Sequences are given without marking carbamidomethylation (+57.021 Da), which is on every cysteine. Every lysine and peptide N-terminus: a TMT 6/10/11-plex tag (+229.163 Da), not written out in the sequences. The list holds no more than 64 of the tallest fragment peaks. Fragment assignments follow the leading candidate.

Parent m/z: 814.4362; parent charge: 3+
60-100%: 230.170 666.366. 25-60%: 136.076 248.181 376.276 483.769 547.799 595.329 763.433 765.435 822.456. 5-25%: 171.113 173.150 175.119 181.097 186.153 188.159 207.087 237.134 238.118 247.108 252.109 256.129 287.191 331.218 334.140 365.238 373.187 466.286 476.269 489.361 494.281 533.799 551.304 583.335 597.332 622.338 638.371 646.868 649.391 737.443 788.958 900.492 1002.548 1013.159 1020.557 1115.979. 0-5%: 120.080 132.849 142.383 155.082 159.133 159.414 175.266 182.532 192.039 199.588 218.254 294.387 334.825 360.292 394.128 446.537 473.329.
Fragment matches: y1 +K (376.276) | y2 +L (489.361) | y3 +C (649.391) | y4 +N (763.433) | y5 +H (900.492) | b1 +T (331.218) | b2 +Y (494.281) | b3 +T (595.329) | b4 +A (666.366) | b5 +V (765.435) | b6 +G (822.456) | b8 +PT (1020.557) | b2-H2O (476.269) | b8-H2O (1002.548) | a2 (466.286) | a4 (638.371) | a5 (737.443) | int(GP) (155.082) | int(AV) (171.113) | int(VH) (237.134) | int(GPT-H2O) (238.118) | int(HN) (252.109) | int(GPT) (256.129) | imm(Y) (136.076) | whole tag (230.170)
Best candidate: TYTAVGPTYSTAVHNCLK (confident, 99%)
PTMs: only the fixed ones
Elemental formula: C103[13C]8H175N25[15N]2O32S
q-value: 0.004
Protein match: Dual specificity calcium/calmodulin-dependent 3',5'-cyclic nucleotide phosphodiesterase 1B (Pde1b, Q01066)
Residues: 141-158
Taxon: Rattus norvegicus

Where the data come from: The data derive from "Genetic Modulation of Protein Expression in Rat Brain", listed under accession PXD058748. The material is from Rattus norvegicus. The sample: material: whole brain. Protease used: trypsin. Mass spectrometer: Orbitrap Fusion. Fragmentation method: HCD.